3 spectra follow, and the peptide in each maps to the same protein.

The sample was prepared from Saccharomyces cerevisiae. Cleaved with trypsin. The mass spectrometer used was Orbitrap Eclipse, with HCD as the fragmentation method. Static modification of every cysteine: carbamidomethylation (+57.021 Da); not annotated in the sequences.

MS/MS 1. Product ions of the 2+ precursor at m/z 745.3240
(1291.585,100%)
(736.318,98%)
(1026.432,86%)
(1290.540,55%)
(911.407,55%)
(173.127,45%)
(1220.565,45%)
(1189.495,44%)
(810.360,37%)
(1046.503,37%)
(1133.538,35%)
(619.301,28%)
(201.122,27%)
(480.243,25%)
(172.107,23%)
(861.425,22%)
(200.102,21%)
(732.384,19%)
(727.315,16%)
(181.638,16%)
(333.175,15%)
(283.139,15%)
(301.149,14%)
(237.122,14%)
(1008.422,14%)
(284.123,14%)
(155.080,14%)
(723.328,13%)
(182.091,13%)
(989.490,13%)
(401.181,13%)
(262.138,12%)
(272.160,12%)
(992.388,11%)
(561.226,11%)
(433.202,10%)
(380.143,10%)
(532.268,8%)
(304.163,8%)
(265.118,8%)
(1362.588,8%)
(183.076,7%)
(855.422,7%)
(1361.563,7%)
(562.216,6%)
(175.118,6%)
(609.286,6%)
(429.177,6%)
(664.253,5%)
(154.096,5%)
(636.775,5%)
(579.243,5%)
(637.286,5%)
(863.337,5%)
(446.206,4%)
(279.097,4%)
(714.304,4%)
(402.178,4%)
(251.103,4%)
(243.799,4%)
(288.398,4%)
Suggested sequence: QATYDTSNEFADK
Probability correct: 99%
Ion assignments:
- 172.107: a_2
- 182.091: b_2-H2O
- 183.076: b_2-NH3
- 200.102: b_2
- 237.122: int(TY-CO)
- 251.103: int(YD-CO)
- 262.138: y_2
- 265.118: int(TY)
- 279.097: int(YD)
- 283.139: b_3-H2O
- 284.123: b_3-NH3
- 301.149: b_3
- 333.175: y_3
- 380.143: int(TYD)
- 446.206: b_4-H2O
- 480.243: y_4
- 561.226: b_5-H2O
- 562.216: b_5-NH3
- 579.243: b_5
- 609.286: y_5
- 636.775: y_11-H2O++
- 723.328: y_6
- 736.318: parent-H2O++
- 810.360: y_7
- 911.407: y_8
- 992.388: b_9-H2O
- 1008.422: y_9-H2O
- 1026.432: y_9
- 1189.495: y_10
- 1290.540: y_11

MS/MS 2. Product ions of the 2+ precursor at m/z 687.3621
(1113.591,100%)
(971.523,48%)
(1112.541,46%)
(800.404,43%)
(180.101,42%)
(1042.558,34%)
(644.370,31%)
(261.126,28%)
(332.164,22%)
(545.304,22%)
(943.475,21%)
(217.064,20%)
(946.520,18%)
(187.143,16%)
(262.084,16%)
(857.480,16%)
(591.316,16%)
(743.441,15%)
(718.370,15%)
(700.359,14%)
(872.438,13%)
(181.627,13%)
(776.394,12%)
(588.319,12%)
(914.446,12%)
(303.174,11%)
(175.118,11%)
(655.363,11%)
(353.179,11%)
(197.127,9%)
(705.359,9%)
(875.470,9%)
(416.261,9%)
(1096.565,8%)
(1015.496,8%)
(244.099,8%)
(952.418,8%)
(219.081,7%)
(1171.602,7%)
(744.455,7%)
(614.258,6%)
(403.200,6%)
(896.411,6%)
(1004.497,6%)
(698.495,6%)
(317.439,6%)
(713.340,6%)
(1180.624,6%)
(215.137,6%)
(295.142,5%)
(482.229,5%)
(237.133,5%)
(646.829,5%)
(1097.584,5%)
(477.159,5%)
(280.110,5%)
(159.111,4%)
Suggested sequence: IM(+15.99)AANNVVELQR
Probability correct: 99%
Ion assignments:
- 175.118: y_1
- 197.127: b_2-CH4SO
- 219.081: int(M(+15.99)A)
- 261.126: b_2
- 303.174: y_2
- 332.164: b_3
- 403.200: b_4
- 416.261: y_3
- 545.304: y_4
- 614.258: b_6-NH3
- 644.370: y_5
- 655.363: parent-CH4SO++
- 743.441: y_6
- 857.480: y_7
- 971.523: y_8
- 1042.558: y_9
- 1096.565: y_10-NH3
- 1113.591: y_10

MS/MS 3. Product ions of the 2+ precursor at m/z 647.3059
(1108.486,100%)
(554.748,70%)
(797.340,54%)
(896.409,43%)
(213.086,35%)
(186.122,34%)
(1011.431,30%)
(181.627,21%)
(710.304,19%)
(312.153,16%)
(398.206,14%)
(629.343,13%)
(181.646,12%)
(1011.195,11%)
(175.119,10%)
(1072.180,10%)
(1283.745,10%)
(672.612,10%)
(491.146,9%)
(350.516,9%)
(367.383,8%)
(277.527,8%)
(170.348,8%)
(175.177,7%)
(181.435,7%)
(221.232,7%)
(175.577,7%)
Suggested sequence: GKPDVSGAEYDR
Probability correct: 99%
Ion assignments:
- 175.119: y_1
- 186.122: b_2
- 213.086: int(PD)
- 312.153: int(PDV)
- 398.206: b_4
- 554.748: y_10++
- 710.304: y_6
- 797.340: y_7
- 896.409: y_8
- 1011.431: y_9
- 1108.486: y_10

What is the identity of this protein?
Sorting nexin MVP1 (MVP1, P40959).

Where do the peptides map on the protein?
QATYDTSNEFADK (252-264), IMAANNVVELQR (398-409), GKPDVSGAEYDR (423-434).

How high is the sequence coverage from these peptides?
Coverage by residue: 37 of 511 (7%).